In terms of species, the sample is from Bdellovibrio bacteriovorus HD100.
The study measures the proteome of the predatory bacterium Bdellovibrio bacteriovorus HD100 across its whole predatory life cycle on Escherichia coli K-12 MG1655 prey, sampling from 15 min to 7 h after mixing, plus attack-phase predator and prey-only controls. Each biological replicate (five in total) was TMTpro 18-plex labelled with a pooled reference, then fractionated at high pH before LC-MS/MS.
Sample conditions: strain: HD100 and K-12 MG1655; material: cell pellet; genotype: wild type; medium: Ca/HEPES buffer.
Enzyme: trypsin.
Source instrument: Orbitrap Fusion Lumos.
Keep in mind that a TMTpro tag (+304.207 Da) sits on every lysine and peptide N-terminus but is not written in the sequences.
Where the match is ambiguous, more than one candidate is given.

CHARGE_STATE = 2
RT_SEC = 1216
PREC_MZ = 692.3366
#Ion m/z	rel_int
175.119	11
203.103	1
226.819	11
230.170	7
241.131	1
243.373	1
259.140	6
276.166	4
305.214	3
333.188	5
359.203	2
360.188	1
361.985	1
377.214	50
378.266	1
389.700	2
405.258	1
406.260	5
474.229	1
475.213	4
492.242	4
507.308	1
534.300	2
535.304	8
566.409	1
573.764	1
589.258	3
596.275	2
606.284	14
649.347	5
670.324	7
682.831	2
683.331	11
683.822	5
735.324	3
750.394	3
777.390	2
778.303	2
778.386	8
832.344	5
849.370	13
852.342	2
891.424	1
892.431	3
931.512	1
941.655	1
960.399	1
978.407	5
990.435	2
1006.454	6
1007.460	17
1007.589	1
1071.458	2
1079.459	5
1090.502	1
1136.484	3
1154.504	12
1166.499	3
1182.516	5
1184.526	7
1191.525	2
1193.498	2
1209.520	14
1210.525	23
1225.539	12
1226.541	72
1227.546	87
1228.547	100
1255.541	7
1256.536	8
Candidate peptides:
1) TENENDTTR, probability 99%
PTMs: only the fixed ones
Monoisotopic mass: 1382.6598 Da
Error: -0.9 ppm
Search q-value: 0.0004
Source protein: YkuD domain-containing protein (Bd1176, Q6MNR2)
Protein positions: 507-515
Organism: Bdellovibrio bacteriovorus
Measured neutral mass: 1382.659 Da
Ion assignments: 175.12 is y1; 259.14 is y2-NH3; 276.17 is y2; 305.21 is intact tag; 359.20 is y3-H2O; 360.19 is y3-NH3; 377.21 is y3; 378.27 is a1; 406.26 is b1; 474.23 is y4-H2O; 475.21 is y4-NH3; 492.24 is y4; 507.31 is a2; 535.30 is b2; 589.26 is y5-NH3; 606.28 is y5; 649.35 is b3; 683.33 is prec-H2O++; 683.82 is prec-NH3++; 735.32 is y6; 750.39 is a4; 778.39 is b4; 832.34 is y7-NH3; 849.37 is y7; 892.43 is b5; 960.40 is y8-H2O; 978.41 is y8; 990.44 is b6-NH3; 1007.46 is b6; 1090.50 is b7-H2O